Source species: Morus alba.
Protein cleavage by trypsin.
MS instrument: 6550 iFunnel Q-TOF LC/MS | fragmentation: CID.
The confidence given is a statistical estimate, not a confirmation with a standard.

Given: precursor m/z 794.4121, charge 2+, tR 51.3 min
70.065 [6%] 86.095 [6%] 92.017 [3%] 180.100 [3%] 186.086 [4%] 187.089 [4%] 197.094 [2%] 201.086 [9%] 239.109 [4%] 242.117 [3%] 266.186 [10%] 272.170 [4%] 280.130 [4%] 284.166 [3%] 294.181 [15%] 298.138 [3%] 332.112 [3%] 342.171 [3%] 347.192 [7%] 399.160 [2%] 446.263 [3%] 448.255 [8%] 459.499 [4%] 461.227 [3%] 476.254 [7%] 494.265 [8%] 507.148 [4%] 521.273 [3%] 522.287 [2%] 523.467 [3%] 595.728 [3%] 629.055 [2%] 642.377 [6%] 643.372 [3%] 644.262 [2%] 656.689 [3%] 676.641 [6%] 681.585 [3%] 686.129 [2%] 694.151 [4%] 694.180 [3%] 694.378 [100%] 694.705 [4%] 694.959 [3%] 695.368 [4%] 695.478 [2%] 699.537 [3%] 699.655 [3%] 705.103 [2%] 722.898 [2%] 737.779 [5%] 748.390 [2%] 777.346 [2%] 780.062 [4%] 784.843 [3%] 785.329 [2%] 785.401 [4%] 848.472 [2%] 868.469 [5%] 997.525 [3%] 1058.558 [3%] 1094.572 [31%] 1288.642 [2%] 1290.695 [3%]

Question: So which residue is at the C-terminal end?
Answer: K (lysine).

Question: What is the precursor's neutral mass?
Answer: Neutral mass = 2 × (m/z − 1.00728) = 1586.810 Da.

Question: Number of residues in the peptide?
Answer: It contains 15 residues.

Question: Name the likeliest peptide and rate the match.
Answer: EAPPVPEPEPVVAEK
Confidence: highly likely

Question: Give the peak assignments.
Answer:
* 70.065 = imm. P
* 201.086 = b2
* 280.130 = b3-H2O
* 294.181 = internal PPV
* 298.138 = b3
* 347.192 = y3
* 446.263 = y4
* 476.254 = b5-H2O
* 494.265 = b5
* 642.377 = y6
* 694.378 = y13^2+
* 785.401 = precursor-H2O^2+
* 868.469 = y8
* 997.525 = y9
* 1094.572 = y10
* 1290.695 = y12

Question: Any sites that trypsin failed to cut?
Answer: None present.

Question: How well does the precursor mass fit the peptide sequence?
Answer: m/z (calc) = 794.4169; error = -6.0 ppm.